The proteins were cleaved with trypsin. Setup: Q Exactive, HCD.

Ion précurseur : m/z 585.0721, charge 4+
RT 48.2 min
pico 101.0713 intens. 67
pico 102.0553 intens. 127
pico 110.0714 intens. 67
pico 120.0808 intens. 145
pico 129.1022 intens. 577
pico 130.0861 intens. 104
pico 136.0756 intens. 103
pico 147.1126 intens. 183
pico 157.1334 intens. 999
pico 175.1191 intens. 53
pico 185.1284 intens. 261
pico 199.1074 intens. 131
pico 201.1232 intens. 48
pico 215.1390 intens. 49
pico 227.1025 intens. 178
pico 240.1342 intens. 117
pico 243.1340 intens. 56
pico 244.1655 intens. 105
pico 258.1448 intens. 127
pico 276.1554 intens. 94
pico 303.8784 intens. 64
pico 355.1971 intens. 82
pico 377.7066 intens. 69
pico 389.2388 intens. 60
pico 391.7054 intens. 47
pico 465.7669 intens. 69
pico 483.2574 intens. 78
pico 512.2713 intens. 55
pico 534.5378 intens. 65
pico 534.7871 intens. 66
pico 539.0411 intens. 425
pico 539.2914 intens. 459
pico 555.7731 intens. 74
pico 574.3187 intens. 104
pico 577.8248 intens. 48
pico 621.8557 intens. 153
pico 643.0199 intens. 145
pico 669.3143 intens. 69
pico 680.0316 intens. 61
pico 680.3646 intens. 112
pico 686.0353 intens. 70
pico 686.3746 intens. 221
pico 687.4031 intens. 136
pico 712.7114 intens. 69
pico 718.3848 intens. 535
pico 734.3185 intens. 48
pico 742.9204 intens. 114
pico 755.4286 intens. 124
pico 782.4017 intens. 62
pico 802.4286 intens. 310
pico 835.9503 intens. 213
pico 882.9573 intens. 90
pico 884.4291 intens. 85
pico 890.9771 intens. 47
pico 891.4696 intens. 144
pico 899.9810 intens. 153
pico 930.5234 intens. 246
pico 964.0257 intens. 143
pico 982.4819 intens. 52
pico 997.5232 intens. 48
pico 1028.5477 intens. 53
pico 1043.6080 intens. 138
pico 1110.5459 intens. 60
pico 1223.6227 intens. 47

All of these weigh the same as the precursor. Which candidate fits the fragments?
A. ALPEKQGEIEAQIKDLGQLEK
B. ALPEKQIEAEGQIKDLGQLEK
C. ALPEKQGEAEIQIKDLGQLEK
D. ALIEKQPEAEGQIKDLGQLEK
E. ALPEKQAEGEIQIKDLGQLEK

A fits best.

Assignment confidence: 99%
Interpreted peaks: 101.07: imm(Q), 102.06: imm(E), 129.10: y1-H2O, 130.09: y1-NH3, 147.11: y1, 157.13: a2, 185.13: b2, 199.11: PE-CO internal, 215.14: EI-CO internal, 227.10: PE internal, 243.13: EI internal, 258.14: y2-H2O, 276.16: y2, 355.20: PEK internal, 389.24: y3, 465.77: y8²⁺, 483.26: PEKQ internal, 539.04: y19⁴⁺, 539.29: y19⁴⁺ 13C, 574.32: y5, 577.82: y10-NH3²⁺, 621.86: y11²⁺, 643.02: y17³⁺, 669.31: PEKQGE internal, 686.04: y18³⁺, 686.37: y12²⁺, 687.40: y6, 718.38: y19³⁺, 742.92: y13²⁺, 802.43: y7, 835.95: y15²⁺, 890.98: y16-H2O²⁺, 891.47: y16-NH3²⁺, 899.98: y16²⁺, 930.52: y8, 964.03: y17²⁺, 1028.55: y18²⁺, 1043.61: y9